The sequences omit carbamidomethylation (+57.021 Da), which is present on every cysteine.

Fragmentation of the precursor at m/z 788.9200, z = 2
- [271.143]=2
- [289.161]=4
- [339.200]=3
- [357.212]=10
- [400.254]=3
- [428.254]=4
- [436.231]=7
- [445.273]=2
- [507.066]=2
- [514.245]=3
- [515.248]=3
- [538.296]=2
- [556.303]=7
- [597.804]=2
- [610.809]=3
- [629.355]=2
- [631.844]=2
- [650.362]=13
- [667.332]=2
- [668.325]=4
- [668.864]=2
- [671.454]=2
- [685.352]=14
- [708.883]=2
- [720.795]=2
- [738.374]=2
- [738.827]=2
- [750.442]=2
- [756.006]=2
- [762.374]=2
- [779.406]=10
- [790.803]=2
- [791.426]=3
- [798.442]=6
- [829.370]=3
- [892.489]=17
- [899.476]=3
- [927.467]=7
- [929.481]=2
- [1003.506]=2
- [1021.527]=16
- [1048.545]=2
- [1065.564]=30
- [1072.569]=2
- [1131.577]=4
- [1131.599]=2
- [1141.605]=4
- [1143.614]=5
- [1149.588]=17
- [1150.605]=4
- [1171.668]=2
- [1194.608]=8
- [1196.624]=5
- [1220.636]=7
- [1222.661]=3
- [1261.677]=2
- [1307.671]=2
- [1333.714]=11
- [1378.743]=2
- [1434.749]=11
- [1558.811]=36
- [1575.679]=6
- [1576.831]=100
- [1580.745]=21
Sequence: AATLAQELEK(+86.04)FNR
Assignment confidence: 0.90
Elemental formula: C69H113N19O23 | Bonds covered: 10 of 12 | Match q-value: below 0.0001 | Protein match: Structural maintenance of chromosomes protein 1A (Smc1a, Q9CU62) | Residues: 386-398
Explained peaks:
y2	289.161
y3	436.231
y4	650.362
y5	779.406
y6	892.489
y7	1021.527
y8	1149.588
y9	1220.636
y9²⁺	610.809
y10	1333.714
y11	1434.749
b4	357.212
b5	428.254
b6	556.303
b7	685.352
b8	798.442
b9	927.467
b10	1141.605
y5-NH3	762.374
y7-H2O	1003.506
y8-H2O	1131.577
y11-H2O²⁺	708.883
b4-H2O	339.200
b6-H2O	538.296
b7-H2O	667.332
b7-NH3	668.325
a5	400.254
a9	899.476
parent	1576.831

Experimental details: Sample source (organism): Mus musculus. Sample conditions: material: kidney. The sample was digested using trypsin. The experiment used timsTOF Pro as its mass spectrometer. The peak lists were processed by MaxQuant, which moves fragments of known charge to their 1+ m/z.